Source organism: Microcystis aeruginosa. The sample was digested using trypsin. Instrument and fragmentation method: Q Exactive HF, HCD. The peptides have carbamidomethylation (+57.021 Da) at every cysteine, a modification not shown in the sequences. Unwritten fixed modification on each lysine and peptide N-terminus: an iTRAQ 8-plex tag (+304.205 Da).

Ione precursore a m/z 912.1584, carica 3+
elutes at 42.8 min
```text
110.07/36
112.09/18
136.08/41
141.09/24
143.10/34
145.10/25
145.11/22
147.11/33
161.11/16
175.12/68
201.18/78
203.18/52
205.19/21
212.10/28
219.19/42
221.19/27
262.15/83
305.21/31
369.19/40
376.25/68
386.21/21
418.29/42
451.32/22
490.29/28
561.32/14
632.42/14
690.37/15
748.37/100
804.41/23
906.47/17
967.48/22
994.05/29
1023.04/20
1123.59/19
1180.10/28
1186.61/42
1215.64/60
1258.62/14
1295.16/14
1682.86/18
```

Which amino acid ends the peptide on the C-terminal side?
Arginine (R)

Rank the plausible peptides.
1. ANAENYLAQLRPILDFNTPNR (prob. 99%)

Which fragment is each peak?
* 112.09 = R-NH3 immonium
* 136.08 = Y immonium
* 175.12 = y1
* 212.10 = int(PN)
* 305.21 = whole tag
* 369.19 = y3-NH3
* 376.25 = b1
* 386.21 = y3
* 490.29 = b2
* 561.32 = b3
* 690.37 = b4
* 748.37 = y6
* 804.41 = b5
* 906.47 = prec-NH3+++
* 967.48 = b6
* 994.05 = b15++
* 1023.04 = y17++
* 1180.10 = y20++
* 1186.61 = y10

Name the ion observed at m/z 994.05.
You are looking at b15++ at m/z 994.05, which corresponds to the first 15 residues (ANAENYLAQLRPILD), charge 2+.

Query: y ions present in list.
y1, y3, y6, y10, y17 and y20.

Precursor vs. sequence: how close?
m/z calculated: 912.1574. Resulting error: +1.0 ppm.